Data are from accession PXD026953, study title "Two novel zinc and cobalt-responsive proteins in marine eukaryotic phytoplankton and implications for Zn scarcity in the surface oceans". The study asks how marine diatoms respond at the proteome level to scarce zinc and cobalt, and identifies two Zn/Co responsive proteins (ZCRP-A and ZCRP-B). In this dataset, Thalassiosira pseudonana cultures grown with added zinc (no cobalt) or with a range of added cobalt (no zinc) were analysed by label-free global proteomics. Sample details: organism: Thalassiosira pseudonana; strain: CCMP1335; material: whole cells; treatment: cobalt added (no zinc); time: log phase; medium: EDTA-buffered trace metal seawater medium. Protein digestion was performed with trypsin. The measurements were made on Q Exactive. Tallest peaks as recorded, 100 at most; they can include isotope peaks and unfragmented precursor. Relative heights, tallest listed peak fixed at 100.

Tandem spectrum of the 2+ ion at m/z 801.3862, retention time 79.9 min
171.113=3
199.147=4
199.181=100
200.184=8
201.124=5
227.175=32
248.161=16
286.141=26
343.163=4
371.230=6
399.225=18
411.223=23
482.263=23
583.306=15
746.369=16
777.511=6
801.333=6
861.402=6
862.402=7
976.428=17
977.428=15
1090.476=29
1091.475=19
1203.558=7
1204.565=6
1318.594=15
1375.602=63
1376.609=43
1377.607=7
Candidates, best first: {"LLGDLNDDYTAYTK": "99%"}
Modified residues: none | Molecular formula: C71H108N16O26 | Precursor error: -2.6 ppm | Matched intensity: 95% | Cleavages seen: 11 of 13 | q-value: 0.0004 | Neutral mass: 1600.758 Da
What each peak is: 171.113 -> LG internal; 199.181 -> a2; 200.184 -> a2 isotope; 227.175 -> b2; 248.161 -> y2; 286.141 -> LGD internal; 343.163 -> DLN internal; 371.230 -> a4; 399.225 -> b4; 411.223 -> y3; 482.263 -> y4; 583.306 -> y5; 746.369 -> y6; 861.402 -> y7; 976.428 -> y8; 977.428 -> y8 isotope; 1090.476 -> y9; 1091.475 -> y9 isotope; 1203.558 -> y10; 1204.565 -> y10 isotope; 1318.594 -> y11; 1375.602 -> y12; 1376.609 -> y12 isotope; 1377.607 -> y12 2nd isotope